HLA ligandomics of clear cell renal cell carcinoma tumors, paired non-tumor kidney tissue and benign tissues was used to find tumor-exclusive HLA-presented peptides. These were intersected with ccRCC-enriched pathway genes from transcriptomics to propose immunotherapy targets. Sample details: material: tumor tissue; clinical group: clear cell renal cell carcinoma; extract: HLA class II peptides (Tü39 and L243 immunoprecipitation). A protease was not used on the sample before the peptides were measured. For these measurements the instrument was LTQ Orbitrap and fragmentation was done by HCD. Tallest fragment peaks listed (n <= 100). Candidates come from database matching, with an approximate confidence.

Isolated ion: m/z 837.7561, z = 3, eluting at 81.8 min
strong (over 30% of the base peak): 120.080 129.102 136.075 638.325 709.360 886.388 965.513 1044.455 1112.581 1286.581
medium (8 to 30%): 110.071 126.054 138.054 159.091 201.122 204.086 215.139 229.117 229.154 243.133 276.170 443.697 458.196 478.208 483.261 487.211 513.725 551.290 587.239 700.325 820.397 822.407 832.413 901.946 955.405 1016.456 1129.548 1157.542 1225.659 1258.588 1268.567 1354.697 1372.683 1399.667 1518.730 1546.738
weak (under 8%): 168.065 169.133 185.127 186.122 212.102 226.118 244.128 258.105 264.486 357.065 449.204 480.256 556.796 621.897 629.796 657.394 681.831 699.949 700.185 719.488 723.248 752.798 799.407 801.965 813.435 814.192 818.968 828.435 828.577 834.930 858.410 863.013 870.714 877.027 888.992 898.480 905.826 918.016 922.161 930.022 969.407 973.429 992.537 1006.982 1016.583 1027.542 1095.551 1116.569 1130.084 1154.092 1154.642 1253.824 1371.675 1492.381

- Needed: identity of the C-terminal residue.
  Alanine (A).

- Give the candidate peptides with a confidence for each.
  ERGDELADSALEIFKQASAFSRA - 0.99

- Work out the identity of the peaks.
  - immonium F, 120.08
- internal LA, 185.13
- internal EL-CO, 215.14
- internal EL, 243.13
- internal FK, 276.17
- b8++, 443.70
- b4, 458.20
- b9-H2O++, 478.21
- y4, 480.26
- y9++, 483.26
- b9++, 487.21
- b10-H2O++, 513.73
- y5, 551.29
- y10++, 556.80
- b5, 587.24
- y6, 638.33
- b6, 700.33
- y7, 709.36
- y15++, 813.44
- y8-NH3, 820.40
- b8, 886.39
- b16++, 901.95
- b9-H2O, 955.41
- y9, 965.51
- b9, 973.43
- a10, 1016.46
- b10, 1044.46
- y10-NH3, 1095.55
- y10, 1112.58
- a11, 1129.55
- b11, 1157.54
- y11, 1225.66
- a12, 1258.59
- b12-H2O, 1268.57
- b12, 1286.58
- y12, 1354.70
- a13, 1371.68
- a13 isotope, 1372.68
- b13, 1399.67
- a14, 1518.73
- b14, 1546.74

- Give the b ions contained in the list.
  b4, b5, b6, b8, b9, b10, b11, b12, b13, b14 and b16.

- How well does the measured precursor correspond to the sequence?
  The deviation from the calculated m/z of 837.7540 is +2.5 ppm.